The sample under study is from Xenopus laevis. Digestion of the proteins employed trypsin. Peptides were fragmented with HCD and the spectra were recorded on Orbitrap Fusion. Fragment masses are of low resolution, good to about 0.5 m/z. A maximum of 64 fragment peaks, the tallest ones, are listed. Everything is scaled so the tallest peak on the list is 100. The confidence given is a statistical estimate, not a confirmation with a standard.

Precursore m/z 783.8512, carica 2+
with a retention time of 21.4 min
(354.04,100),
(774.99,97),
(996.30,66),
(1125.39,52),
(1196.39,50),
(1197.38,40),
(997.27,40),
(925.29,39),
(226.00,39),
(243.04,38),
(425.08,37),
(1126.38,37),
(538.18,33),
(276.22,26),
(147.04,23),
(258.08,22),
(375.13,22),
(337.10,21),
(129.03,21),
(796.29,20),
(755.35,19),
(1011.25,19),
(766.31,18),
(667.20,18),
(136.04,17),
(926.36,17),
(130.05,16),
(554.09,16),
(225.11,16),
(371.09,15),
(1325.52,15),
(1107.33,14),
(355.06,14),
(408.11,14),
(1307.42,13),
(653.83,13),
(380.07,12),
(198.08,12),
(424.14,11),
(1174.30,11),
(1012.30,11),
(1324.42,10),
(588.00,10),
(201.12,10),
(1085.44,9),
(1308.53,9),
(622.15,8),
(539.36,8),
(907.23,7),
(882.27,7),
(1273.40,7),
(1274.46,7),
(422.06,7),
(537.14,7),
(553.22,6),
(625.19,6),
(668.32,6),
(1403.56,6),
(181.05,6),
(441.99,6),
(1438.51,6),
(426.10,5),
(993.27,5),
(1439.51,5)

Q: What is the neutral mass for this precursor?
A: 1565.688 Da [(m/z − 1.00728) × 2].

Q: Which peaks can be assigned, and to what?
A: 129.03 is y1-H2O, 136.04 is imm Y, 147.04 is y1, 225.11 is b2-H2O, 226.00 is b2-NH3, 243.04 is b2, 258.08 is y2-H2O, 276.22 is y2, 354.04 is b3-NH3, 355.06 is b3-NH3 iso1, 371.09 is b3, 375.13 is y3, 424.14 is b4-H2O, 425.08 is b4-NH3, 426.10 is b4-NH3 iso1, 441.99 is b4, 538.18 is y4, 539.36 is y4 iso1, 553.22 is b5-H2O, 554.09 is b5-NH3, 625.19 is b6-NH3, 653.83 is y11-H2O²⁺, 667.20 is y5, 668.32 is y5 iso1, 774.99 is prec-H2O²⁺, 796.29 is y6, 882.27 is b8-H2O, 907.23 is y7-H2O, 925.29 is y7, 926.36 is y7 iso1, 996.30 is y8, 997.27 is y8 iso1, 1011.25 is b9-H2O, 1107.33 is y9-H2O, 1125.39 is y9, 1126.38 is y9 iso1, 1174.30 is b10-H2O, 1196.39 is y10, 1197.38 is y10 iso1, 1273.40 is b11-H2O, 1307.42 is y11-NH3, 1308.53 is y11-NH3 iso1, 1324.42 is y11, 1403.56 is b12-NH3, 1438.51 is y12, 1439.51 is y12 iso1

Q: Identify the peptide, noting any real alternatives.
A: QNQAEAEEEYVEK
P(correct): 0.99